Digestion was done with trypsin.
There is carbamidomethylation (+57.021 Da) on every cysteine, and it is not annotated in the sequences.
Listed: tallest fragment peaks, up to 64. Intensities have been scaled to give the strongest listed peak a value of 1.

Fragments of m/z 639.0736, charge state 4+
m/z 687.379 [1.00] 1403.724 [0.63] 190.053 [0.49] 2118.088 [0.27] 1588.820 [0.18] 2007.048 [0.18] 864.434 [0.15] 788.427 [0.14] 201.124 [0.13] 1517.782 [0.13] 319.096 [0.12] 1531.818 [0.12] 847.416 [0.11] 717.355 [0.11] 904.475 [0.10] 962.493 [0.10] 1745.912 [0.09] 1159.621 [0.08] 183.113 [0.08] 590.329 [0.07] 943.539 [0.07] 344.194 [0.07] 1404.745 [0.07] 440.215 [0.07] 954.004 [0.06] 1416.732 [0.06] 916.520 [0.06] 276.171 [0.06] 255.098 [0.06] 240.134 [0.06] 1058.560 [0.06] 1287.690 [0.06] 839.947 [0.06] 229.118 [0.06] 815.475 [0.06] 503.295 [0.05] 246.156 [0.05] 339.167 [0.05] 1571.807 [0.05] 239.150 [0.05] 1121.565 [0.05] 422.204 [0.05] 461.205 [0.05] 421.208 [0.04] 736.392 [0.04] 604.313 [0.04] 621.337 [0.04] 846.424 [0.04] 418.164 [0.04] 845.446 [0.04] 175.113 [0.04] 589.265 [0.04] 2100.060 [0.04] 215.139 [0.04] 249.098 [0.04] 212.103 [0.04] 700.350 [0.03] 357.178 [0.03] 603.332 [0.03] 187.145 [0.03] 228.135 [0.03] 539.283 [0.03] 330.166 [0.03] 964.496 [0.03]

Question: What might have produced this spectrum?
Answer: (+42.01)-M(+15.99)EVQTVEFKPFTDQKPGTSGLR, probability 99%

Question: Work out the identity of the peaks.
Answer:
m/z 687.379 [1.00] [y7] 1403.724 [0.63] [y13] 190.053 [0.49] [b1] 2118.088 [0.27] [y19-H2O] 1588.820 [0.18] [n/a] 2007.048 [0.18] [n/a] 864.434 [0.15] [n/a] 788.427 [0.14] [n/a] 201.124 [0.13] [TV internal] 1517.782 [0.13] [n/a] 319.096 [0.12] [b2] 1531.818 [0.12] [y14] 847.416 [0.11] [n/a] 717.355 [0.11] [PFTDQK internal] 904.475 [0.10] [y16++] 962.493 [0.10] [n/a] 1745.912 [0.09] [n/a] 1159.621 [0.08] [y11] 183.113 [0.08] [TV-H2O internal] 590.329 [0.07] [y6] 943.539 [0.07] [y9] 344.194 [0.07] [y7++] 1404.745 [0.07] [n/a] 440.215 [0.07] [n/a] 954.004 [0.06] [y17++] 1416.732 [0.06] [n/a] 916.520 [0.06] [n/a] 276.171 [0.06] [FK internal] 255.098 [0.06] [b2-CH4SO] 240.134 [0.06] [n/a] 1058.560 [0.06] [y10] 1287.690 [0.06] [n/a] 839.947 [0.06] [y15++] 229.118 [0.06] [EV internal] 815.475 [0.06] [y8] 503.295 [0.05] [n/a] 246.156 [0.05] [n/a] 339.167 [0.05] [EVQ-H2O internal] 1571.807 [0.05] [n/a] 239.150 [0.05] [n/a] 1121.565 [0.05] [n/a] 422.204 [0.05] [n/a] 461.205 [0.05] [PFTD internal] 421.208 [0.04] [n/a] 736.392 [0.04] [n/a] 604.313 [0.04] [n/a] 621.337 [0.04] [n/a] 846.424 [0.04] [n/a] 418.164 [0.04] [b3] 845.446 [0.04] [n/a] 175.113 [0.04] [n/a] 589.265 [0.04] [PFTDQ internal] 2100.060 [0.04] [n/a] 215.139 [0.04] [n/a] 249.098 [0.04] [n/a] 212.103 [0.04] [n/a] 700.350 [0.03] [n/a] 357.178 [0.03] [EVQ internal] 603.332 [0.03] [n/a] 187.145 [0.03] [n/a] 228.135 [0.03] [VQ internal] 539.283 [0.03] [n/a] 330.166 [0.03] [TVE internal] 964.496 [0.03] [n/a]
Further peaks fit a co-eluting peptide: QHILEWGVATEEELKGLDKEAR/4 at m/z 638.59, with y2 246.16, y4 503.30, b5 621.34, y7 788.43, b7 864.43, y8 916.52, y11 1287.69, y12 1416.73, y13 1517.78, y14 1588.82